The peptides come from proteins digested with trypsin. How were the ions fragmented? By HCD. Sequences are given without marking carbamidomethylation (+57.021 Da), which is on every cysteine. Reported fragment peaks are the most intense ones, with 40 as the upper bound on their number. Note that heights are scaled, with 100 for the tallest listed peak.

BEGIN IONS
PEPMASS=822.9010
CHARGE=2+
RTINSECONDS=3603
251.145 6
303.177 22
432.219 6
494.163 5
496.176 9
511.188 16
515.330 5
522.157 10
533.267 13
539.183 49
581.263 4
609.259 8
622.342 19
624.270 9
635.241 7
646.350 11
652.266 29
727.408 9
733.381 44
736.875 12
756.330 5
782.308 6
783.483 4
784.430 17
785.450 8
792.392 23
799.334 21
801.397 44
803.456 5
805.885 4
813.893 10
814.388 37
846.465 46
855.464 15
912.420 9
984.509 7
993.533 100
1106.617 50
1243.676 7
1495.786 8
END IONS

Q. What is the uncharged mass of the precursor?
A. 1643.787 Da, obtained as 2 × (m/z − 1.00728).

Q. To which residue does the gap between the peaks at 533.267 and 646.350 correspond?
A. The difference is 113.083, which corresponds to leucine or isoleucine (L/I), residue mass 113.084.

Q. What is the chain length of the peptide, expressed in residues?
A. Peptide length = 13 residues.

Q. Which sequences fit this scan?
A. {"(carb)-ENDHLFLSLTEQR": "99%"}

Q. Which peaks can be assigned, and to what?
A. 303.177 y2; 432.219 y3; 511.188 a4; 522.157 b4-NH3; 533.267 y4; 539.183 b4; 622.342 y10++; 624.270 a5; 635.241 b5-NH3; 646.350 y5; 652.266 b5; 733.381 y6; 736.875 y12++; 782.308 b6-NH3; 799.334 b6; 813.893 prec-H2O++; 814.388 prec-NH3++; 846.465 y7; 912.420 b7; 993.533 y8; 1106.617 y9; 1243.676 y10

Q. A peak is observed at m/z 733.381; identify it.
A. It is y6 at m/z 733.381: the last 6 residues (SLTEQR), charge 1+.

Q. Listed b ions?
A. b4, b5, b6 and b7.

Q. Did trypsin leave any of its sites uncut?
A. Missed sites: 0.

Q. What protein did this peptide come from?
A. Calcium-binding and coiled-coil domain-containing protein 2 (CALCOCO2, Q13137), residues 264 to 276.